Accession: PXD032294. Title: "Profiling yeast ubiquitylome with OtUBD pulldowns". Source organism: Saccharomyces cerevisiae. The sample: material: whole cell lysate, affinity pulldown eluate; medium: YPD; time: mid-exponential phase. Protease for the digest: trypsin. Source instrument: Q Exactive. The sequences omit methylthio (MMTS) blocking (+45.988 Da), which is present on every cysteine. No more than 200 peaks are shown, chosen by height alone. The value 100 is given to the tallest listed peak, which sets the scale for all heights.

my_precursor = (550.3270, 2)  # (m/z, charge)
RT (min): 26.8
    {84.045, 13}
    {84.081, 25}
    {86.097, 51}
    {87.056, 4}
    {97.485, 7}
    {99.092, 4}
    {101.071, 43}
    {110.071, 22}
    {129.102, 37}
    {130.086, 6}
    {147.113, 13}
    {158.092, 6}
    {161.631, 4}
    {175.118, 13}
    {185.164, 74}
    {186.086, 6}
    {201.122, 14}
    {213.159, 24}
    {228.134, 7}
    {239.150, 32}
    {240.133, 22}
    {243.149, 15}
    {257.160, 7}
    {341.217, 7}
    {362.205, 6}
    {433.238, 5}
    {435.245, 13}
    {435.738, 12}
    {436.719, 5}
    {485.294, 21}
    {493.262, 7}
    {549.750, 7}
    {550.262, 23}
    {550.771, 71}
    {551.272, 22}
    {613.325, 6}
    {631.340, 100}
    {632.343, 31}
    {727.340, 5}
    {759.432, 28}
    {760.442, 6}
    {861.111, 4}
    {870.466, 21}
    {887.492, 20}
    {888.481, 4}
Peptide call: LVQKPTAAGSK (0.99)
Modified residues: none | Formula: C48H86N14O15 | Theoretical neutral mass: 1098.6397 Da | Precursor mass error: -0.2 ppm | Matched intensity: 64% | Bond coverage: 6 of 10 | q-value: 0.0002 | Source protein: Actin-binding protein (ABP1, P15891) | Position in protein: 248-258 | Organism: Saccharomyces cerevisiae | Stretches of unproven order: L1-V2, P5-T6, A8-S10
Matched peaks: 84.045 -> imm. Q-NH3, 84.081 -> imm. K-NH3, 86.097 -> imm. L/I, 101.071 -> imm. Q, 129.102 -> y1-H2O, 130.086 -> y1-NH3, 147.113 -> y1, 185.164 -> a2, 213.159 -> b2, 228.134 -> int VQ, 257.160 -> int QK, 341.217 -> b3, 362.205 -> y4, 433.238 -> y5, 435.245 -> y9-H2O++, 435.738 -> y9-NH3++, 613.325 -> y7-H2O, 631.340 -> y7, 632.343 -> y7 iso1, 759.432 -> y8, 760.442 -> y8 iso1, 870.466 -> y9-NH3, 887.492 -> y9